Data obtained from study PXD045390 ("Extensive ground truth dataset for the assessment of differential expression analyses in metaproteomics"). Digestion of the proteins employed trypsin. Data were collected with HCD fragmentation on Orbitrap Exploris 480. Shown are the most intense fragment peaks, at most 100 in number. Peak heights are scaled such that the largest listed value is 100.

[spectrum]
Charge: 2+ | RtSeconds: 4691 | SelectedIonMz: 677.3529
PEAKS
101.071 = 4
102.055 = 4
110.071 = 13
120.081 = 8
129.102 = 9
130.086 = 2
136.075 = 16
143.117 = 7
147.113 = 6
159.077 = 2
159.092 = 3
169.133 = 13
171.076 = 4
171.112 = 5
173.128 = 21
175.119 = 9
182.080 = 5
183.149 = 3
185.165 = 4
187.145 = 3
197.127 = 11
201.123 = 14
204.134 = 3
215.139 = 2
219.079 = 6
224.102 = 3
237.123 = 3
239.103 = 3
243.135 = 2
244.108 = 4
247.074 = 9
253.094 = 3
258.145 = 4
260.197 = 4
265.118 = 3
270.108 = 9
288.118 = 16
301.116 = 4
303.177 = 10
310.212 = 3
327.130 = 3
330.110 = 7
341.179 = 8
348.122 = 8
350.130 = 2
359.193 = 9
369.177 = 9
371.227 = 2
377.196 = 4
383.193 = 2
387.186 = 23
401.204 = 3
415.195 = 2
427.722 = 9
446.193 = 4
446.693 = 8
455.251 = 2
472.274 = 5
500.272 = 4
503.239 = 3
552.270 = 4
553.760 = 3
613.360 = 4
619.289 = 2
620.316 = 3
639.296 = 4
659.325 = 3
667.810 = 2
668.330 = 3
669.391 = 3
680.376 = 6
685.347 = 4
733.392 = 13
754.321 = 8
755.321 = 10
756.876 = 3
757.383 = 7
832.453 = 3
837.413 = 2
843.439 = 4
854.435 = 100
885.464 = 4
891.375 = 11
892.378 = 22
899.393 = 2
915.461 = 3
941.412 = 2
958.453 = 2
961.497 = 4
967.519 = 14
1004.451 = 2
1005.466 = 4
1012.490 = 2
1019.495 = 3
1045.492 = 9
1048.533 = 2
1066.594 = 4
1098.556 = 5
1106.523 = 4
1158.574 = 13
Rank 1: ESAVIPPELDQR
Confidence: 99%
Lower-ranked matches: none
Formula: C58H96N16O21
Calculated monoisotopic mass: 1352.6936 Da
Share of listed intensity explained: 37%
Bonds covered: 6 of 11
Precursor neutral mass: 1352.691 Da
Marked peaks:
y1 +R	175.119
y2 +Q	303.177
y6	757.383
y7 +P	854.435
y7^2+	427.722
y8 +I	967.519
y9 +V	1066.594
b3 +ESA	288.118
b4 +V	387.186
b5 +I	500.272
y7-NH3	837.413
b3-H2O	270.108
b4-H2O	369.177
a1	102.055
a4	359.193
a5	472.274
SAV internal	258.145
VIP internal	310.212
SAVI internal	371.227
Q immonium	101.071
Likely co-fragmented peptide: DMTIHDFDMAR [z=2] - b2 247.074, b3 348.122, y3 377.196, y6 754.321, y7 891.375